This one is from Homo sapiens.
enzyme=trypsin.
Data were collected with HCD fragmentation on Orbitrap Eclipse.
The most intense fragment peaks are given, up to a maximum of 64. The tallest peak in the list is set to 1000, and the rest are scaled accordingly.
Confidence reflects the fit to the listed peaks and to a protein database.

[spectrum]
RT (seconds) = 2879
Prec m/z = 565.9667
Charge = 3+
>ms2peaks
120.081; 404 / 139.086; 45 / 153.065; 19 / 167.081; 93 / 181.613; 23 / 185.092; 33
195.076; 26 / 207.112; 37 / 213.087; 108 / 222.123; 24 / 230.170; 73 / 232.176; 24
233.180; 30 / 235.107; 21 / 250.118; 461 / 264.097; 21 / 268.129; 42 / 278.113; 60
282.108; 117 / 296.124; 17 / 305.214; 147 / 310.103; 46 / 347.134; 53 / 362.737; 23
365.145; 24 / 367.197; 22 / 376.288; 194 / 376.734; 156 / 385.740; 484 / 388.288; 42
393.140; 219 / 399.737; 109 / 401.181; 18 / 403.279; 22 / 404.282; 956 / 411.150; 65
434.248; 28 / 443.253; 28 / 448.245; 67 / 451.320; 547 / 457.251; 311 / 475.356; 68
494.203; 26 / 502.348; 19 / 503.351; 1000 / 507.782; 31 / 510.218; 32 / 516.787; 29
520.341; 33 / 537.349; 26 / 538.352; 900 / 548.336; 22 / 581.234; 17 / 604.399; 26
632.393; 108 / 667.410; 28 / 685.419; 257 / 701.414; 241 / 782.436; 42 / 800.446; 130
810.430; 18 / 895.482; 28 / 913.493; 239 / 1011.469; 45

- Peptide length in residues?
  9 residues long.

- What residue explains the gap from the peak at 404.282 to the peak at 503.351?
  The residue matching the gap of 99.069 is valine (V), residue mass 99.068.

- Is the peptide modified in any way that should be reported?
  Yes, report a TMTpro tag on the N-terminus, phosphorylation on S4 and a TMTpro tag on K9.

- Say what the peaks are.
  b2+ (503.351), b1+ (404.282), y2+ (538.352), y1+ (451.320), immonium F (120.081), y3+ (685.419), b4-H3PO4+ (701.414), b6-H3PO4+ (913.493), a1+ (376.288), intact tag (305.214), y4+ (800.446), int. PD (213.087), b3+ (632.393), a2+ (475.356), b6+ (1011.469), y4-H2O+ (782.436), int. FS-CO (207.112), int. PD-CO (185.092), y2-H2O+ (520.341), y3-H2O+ (667.410), a3+ (604.399), int. FS (235.107)

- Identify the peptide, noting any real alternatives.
  (+304.21)-VVES(+79.97)PDFSK(+304.21), probability 99%